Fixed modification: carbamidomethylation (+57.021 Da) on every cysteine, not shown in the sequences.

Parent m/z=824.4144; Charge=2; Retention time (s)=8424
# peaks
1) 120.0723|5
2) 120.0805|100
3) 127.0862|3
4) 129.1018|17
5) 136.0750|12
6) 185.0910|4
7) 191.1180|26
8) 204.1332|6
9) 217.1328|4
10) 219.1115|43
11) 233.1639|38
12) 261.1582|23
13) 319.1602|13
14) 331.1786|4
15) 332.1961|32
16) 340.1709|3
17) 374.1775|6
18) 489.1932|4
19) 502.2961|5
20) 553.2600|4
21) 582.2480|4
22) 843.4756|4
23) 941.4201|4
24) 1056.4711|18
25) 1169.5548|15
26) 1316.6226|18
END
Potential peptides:
- AFIFIDESHITHAF | good, 85%
Molecular formula: C79H110N18O21 | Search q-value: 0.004 | Precursor neutral mass: 1646.814 Da | Order taken from the database: A1-F2, D6-T11, H12-F14
Peak identities: 120.08 is immonium F, 191.12 is a2, 219.11 is b2, 233.16 is int. FI-CO, 261.16 is int. FI, 332.20 is b3, 374.18 is y3, 1056.47 is y9, 1169.55 is y10, 1316.62 is y11

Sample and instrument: The digesting enzyme was trypsin. Which instrument? Q Exactive Plus.